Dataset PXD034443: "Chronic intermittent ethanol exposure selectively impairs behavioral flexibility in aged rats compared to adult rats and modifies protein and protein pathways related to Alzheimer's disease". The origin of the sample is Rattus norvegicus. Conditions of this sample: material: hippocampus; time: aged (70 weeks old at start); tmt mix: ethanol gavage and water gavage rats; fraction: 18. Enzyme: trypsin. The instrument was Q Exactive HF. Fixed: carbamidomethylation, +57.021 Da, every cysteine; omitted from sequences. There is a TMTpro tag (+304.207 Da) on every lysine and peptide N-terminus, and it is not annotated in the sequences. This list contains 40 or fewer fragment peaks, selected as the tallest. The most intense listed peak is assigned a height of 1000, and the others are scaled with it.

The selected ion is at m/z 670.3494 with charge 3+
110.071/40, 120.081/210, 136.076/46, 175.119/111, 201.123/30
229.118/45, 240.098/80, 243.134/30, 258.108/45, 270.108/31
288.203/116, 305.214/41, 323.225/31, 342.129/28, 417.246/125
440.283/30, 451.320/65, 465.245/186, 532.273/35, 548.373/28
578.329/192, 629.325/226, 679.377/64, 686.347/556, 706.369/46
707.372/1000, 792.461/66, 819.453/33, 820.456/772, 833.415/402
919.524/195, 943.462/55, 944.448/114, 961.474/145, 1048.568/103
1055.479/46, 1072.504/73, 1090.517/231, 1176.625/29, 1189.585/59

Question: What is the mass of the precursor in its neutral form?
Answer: 2008.026 Da, from (m/z − 1.00728) × 3.

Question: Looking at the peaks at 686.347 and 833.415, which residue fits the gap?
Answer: The distance between the peaks is 147.068, which fits the residue mass of phenylalanine (F), 147.068.

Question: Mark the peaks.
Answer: y1 +R 175.119 | y2 +L 288.203 | y3 +E 417.246 | y4 +D 532.273 | y5 +P 629.325 | y6 +G 686.347 | y7 +F 833.415 | y8 +Q 961.474 | y9 +E 1090.517 | y10 +V 1189.585 | b1 +C 465.245 | b2 +L 578.329 | b3 +E 707.372 | b4 +L 820.456 | b5 +V 919.524 | b6 +E 1048.568 | b7 +Q 1176.625 | y8-H2O 943.462 | y8-NH3 944.448 | y9-H2O 1072.504 | a3 679.377 | a4 792.461 | int. VE-CO 201.123 | int. VE 229.118 | int. EQ-H2O 240.098 | int. LE 243.134 | int. EQ 258.108 | int. GPD 270.108 | int. PDE 342.129 | Imm-F 120.081 | cleaved tag 305.214

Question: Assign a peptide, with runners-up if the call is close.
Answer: CLELVEQFGPDELR
Match probability: 99%

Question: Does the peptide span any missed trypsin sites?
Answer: It has none.

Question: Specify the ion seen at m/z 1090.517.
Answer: m/z 1090.517 is y9: the last 9 residues (EQFGPDELR), charge 1+.

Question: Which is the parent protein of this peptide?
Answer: FAST kinase domain-containing protein 4 (Tbrg4, Q5M9G9), residues 244 to 257.